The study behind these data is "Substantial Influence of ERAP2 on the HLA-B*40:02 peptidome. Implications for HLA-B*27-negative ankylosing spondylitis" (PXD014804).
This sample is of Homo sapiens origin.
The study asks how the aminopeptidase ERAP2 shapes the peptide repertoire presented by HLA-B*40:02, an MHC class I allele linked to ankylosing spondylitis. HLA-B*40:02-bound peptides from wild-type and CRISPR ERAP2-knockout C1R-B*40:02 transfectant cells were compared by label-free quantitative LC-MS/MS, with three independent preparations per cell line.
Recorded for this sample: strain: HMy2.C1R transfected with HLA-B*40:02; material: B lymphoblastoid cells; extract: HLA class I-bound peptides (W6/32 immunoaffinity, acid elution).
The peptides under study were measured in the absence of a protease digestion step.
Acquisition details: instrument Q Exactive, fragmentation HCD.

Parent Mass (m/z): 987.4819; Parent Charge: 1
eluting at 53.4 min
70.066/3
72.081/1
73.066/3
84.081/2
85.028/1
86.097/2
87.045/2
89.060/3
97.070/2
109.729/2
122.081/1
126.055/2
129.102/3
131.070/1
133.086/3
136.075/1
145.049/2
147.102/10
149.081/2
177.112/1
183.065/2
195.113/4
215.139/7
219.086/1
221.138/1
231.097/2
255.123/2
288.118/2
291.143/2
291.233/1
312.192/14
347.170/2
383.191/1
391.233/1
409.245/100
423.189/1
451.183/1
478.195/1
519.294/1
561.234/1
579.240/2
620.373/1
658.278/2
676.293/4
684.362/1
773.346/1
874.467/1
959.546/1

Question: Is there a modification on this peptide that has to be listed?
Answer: No, nothing to report.

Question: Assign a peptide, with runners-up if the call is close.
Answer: TEGYQPPPV (firm)

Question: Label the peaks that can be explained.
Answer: y2 215.139; y3 312.192; y4 409.245; b2 231.097; b3 288.118; b4 451.183; b5 579.240; b6 676.293; b7 773.346; y4-H2O 391.233; b5-H2O 561.234; b6-H2O 658.278; a4 423.189; internal PP 195.113; internal EGYQ 478.195; immonium P 70.066; immonium V 72.081; immonium Y 136.075

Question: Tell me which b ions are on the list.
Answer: b2, b3, b4, b5, b6 and b7.

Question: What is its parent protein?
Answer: Putative synaptogyrin-2 like protein (A8MWL6), residues 214 to 222; number of other genes with the same peptide: 1.

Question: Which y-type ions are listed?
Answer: y2, y3 and y4.

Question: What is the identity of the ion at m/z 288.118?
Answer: The m/z 288.118 peak is b3, meaning the first 3 residues (TEG), charge 1+.